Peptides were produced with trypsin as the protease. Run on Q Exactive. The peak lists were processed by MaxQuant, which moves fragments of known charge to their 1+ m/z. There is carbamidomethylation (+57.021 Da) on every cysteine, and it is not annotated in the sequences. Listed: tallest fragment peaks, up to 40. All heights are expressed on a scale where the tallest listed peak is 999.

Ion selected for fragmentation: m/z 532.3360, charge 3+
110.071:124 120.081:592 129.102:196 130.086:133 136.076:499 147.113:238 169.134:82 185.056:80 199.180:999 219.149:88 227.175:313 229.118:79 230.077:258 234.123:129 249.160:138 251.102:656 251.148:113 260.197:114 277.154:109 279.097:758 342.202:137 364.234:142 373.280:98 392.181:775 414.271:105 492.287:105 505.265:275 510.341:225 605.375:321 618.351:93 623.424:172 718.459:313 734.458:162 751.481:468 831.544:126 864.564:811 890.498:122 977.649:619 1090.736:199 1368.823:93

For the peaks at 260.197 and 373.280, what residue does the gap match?
It works out to 113.083, which fits leucine or isoleucine (L/I) (residue mass 113.084).

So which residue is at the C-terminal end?
Residue: lysine (K).

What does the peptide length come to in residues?
Residue count: 13.

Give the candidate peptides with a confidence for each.
ILDYLLIQLHLIK [high]

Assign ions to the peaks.
y1 at 147.11, y2 at 260.20, y3 at 373.28, y4 at 510.34, y5 at 623.42, y6 at 751.48, y7 at 864.56, y8 at 977.65, y9 at 1090.74, y11 at 1368.82, b2 at 227.18, b3 at 342.20, b4 at 505.27, b5 at 618.35, y1-18 at 129.10, y1-17 at 130.09, y6-17 at 734.46, a2 at 199.18, internal LD at 229.12, internal YL-28 at 249.16, internal DY-28 at 251.10, internal LH at 251.15, internal YL at 277.15, internal DY at 279.10, internal LHL at 364.23, internal LDY at 392.18, imm H at 110.07, imm Y at 136.08

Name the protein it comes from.
Heparanase (NEMVEDRAFT_v1g242049, A7S0R9), residues 261 to 273.

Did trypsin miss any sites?
No.

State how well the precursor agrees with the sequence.
Since the calculated m/z is 532.3359, the error works out to +0.2 ppm.